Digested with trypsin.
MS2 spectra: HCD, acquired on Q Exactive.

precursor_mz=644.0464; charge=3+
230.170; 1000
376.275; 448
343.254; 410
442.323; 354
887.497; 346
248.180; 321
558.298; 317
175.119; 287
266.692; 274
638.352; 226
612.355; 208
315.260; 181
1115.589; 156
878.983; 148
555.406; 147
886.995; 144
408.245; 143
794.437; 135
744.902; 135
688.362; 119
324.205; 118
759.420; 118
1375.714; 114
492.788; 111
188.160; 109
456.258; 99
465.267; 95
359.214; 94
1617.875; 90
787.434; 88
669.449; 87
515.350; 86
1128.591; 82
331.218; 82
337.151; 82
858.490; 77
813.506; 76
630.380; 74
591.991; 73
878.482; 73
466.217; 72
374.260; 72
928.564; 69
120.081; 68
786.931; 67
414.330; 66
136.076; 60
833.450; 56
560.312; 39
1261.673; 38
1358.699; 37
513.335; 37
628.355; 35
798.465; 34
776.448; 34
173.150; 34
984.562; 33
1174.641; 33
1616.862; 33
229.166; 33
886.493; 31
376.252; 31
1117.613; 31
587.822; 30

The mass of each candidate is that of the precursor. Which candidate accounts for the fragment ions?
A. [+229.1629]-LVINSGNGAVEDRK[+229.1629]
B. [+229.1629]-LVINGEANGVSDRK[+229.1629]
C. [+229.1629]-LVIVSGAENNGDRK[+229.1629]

Answer: A
Matched b and y ions: 18 for A, 12 for B and 10 for C.

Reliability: 0.90
Peaks accounted for: tag ion = 230.170, y_2²⁺ = 266.692, a_1 = 315.260, y_3²⁺ = 324.205, b_1 = 343.254, y_1 = 376.275, a_2 = 414.330, b_2 = 442.323, y_6-NH3²⁺ = 465.267, y_2-NH3 = 515.350, b_3 = 555.406, y_9²⁺ = 587.822, y_3-NH3 = 630.380, b_4 = 669.449, y_11²⁺ = 688.362, y_12²⁺ = 744.902, y_4-NH3 = 759.420, y_4 = 776.448, y_13²⁺ = 794.437, b_6 = 813.506, y_5-NH3 = 858.490, b_8 = 984.562, y_8 = 1117.613, y_9 = 1174.641, y_10 = 1261.673, y_11 = 1375.714